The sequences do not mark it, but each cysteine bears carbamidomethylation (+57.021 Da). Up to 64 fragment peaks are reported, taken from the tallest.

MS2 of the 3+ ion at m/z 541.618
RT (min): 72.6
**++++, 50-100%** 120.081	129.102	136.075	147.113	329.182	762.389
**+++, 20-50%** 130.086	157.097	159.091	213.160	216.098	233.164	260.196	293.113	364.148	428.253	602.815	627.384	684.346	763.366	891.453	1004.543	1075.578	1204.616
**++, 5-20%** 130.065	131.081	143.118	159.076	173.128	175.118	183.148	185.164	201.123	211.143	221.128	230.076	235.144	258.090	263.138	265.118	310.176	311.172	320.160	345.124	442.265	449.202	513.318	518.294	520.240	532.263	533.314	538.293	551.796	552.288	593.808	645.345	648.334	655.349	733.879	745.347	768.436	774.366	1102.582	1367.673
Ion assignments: 129.102 a2+ | 130.086 y1-NH3+ | 136.075 immonium Y | 147.113 y1+ | 157.097 b2+ | 159.091 immonium W | 235.144 int(VY-CO) | 260.196 y2+ | 263.138 int(VY) | 265.118 int(YE-CO) | 293.113 int(YE) | 320.160 int(GVY) | 364.148 int(YEA) | 428.253 int(ALKD) | 442.265 int(EALK) | 449.202 int(GVYE) | 533.314 y4+ | 538.293 y9++ | 593.808 y10-H2O++ | 602.815 y10++ | 648.334 y5+ | 684.346 y11++ | 733.879 y12++ | 745.347 y6-H2O+ | 762.389 y13++ | 763.366 y6+ | 891.453 y7+ | 1004.543 y8+ | 1075.578 y9+ | 1204.616 y10+ | 1367.673 y11+
Assignment: VGVYEALKDDSWLK
Conf.: 0.99
Molecular formula: C75H115N17O23; Monoisotopic mass: 1621.8352 Da; Matched intensity: 62%; Backbone bonds with an ion: 12 of 13; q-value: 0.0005; Taxon: Homo sapiens; Measured neutral mass: 1621.832 Da; Order taken from the database: S11-W12

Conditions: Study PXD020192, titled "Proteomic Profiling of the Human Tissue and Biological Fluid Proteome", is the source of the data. The sample is from Homo sapiens. Sample details: material: frontal cortex; clinical group: normal. Proteins were proteolysed with trypsin. Fragment spectra were generated by HCD and measured on Q Exactive HF.